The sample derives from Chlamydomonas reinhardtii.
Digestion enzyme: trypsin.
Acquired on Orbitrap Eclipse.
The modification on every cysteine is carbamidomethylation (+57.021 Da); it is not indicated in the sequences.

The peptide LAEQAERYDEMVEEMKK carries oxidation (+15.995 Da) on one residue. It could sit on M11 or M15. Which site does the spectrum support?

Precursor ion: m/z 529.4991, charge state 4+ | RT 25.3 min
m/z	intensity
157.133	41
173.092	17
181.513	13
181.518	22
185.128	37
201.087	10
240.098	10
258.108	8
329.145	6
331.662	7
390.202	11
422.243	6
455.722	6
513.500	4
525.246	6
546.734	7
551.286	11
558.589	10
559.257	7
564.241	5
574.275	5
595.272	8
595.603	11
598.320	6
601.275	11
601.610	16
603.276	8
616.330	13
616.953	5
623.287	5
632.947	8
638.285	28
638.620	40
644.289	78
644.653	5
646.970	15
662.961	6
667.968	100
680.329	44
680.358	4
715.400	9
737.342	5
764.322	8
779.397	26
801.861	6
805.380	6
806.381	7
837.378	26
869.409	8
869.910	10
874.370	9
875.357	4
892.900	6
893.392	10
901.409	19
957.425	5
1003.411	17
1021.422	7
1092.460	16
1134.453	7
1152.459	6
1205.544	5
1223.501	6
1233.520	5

LAEQAERYDEMVEEM[+15.9949]KK, with M15 as the site. There is a fit between y6++ at 390.202, y5 at 680.329 and y6 at 779.397 and M15, and none between y6++ at 390.202, y5 at 680.329 and y6 at 779.397 and M11.

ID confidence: confident, 99%
What each peak is:
422.243: y3
551.286: y4
680.329: y5
779.397: y6
390.202: y6++
455.722: y7++
737.342: y11++
801.861: y12++
837.378: y13++
558.589: y13+++
901.409: y14++
601.275: y14+++
644.289: y15+++
667.968: y16+++
185.128: b2
1205.544: b10
603.276: b10++
616.330: y5-CH4SO
331.662: y5-H2O++
715.400: y6-CH4SO
805.380: y13-CH4SO++
869.409: y14-CH4SO++
892.900: y14-NH3++
957.425: y15-NH3++
157.133: a2
513.500: p-CH4SO++++
525.246: p-NH3++++
173.092: int AE-CO
201.087: int AE
240.098: int EQ-H2O
258.108: int EQ
329.145: int AEQ
564.241: int ERYD
601.610: y14+++ 13C
869.910: y14-CH4SO++ 13C